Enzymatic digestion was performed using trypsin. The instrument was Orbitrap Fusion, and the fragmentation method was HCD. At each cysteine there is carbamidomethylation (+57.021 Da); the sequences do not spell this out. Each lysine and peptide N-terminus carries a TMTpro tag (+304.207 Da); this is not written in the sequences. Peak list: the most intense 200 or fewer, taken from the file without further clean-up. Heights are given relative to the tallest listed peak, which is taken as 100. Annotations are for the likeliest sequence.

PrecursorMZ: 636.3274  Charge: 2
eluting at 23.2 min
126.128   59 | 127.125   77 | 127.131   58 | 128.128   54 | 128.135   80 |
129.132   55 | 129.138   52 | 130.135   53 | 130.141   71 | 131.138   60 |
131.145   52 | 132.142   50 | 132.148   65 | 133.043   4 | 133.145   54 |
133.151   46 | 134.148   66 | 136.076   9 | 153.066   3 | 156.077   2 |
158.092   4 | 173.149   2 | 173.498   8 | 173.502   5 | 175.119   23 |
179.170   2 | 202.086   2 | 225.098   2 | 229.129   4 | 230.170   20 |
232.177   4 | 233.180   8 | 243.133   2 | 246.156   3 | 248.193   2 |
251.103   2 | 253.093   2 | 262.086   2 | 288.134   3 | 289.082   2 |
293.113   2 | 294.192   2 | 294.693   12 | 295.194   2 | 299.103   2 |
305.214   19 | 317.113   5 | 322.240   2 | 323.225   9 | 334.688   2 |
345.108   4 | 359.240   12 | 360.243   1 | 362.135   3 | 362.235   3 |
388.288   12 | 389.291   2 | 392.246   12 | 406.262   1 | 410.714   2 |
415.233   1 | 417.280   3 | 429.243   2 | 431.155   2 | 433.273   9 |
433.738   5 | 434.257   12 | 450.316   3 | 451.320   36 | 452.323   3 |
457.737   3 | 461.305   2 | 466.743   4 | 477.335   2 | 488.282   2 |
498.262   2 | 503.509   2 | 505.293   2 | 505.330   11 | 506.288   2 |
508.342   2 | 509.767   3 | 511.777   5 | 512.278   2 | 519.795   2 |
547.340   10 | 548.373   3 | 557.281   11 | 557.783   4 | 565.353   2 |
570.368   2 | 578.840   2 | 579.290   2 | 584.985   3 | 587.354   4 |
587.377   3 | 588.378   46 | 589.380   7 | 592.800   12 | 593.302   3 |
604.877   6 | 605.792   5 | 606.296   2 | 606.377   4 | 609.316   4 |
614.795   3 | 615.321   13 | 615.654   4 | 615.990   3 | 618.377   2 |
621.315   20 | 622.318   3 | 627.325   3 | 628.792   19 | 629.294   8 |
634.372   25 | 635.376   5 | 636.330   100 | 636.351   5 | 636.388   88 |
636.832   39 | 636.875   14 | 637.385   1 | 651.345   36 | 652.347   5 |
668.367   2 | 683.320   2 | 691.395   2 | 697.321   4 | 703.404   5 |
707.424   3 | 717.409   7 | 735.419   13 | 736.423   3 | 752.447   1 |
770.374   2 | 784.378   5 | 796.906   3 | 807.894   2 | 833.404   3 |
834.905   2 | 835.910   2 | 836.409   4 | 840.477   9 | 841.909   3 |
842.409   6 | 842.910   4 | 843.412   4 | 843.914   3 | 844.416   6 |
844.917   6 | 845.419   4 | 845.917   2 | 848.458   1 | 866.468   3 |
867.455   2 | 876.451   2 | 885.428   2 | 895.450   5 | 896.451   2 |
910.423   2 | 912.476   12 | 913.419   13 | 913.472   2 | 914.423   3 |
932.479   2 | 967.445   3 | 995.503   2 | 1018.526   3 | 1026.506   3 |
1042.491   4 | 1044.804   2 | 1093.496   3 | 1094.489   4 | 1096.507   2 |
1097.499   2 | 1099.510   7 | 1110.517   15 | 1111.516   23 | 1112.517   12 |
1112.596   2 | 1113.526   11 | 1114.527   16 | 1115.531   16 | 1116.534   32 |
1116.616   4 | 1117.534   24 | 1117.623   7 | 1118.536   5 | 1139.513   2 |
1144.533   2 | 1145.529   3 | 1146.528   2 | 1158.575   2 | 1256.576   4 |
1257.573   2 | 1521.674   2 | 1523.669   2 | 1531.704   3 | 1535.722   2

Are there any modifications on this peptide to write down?
No, nothing to report.

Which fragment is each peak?
175.119: y1; 246.156: y2; 359.240: y3; 488.282: y4; 651.345: y5; 910.423: y8; 362.235: b1; 506.288: b3; 621.315: b4; 784.378: b5; 913.419: b6; 1026.506: b7; 158.092: y1-NH3; 229.129: y2-NH3; 885.428: a6; 627.325: p-H2O 2+; 636.330: p 2+; 136.076: imm(Y); 305.214: intact tag; 126.128: tag reporter; 127.125: tag reporter; 127.131: tag reporter; 128.128: tag reporter; 128.135: tag reporter; 129.132: tag reporter; 129.138: tag reporter; 130.135: tag reporter; 130.141: tag reporter; 131.138: tag reporter; 131.145: tag reporter; 132.142: tag reporter; 132.148: tag reporter; 133.145: tag reporter; 133.151: tag reporter; 134.148: tag reporter; 360.243: y3 M+1; 622.318: b4 M+1; 636.832: p 2+ M+1; 652.347: y5 M+1; 914.423: b6 M+1

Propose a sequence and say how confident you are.
GGSDYELAR
Chance of being right: 0.90
Also possible: none

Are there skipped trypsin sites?
None were missed.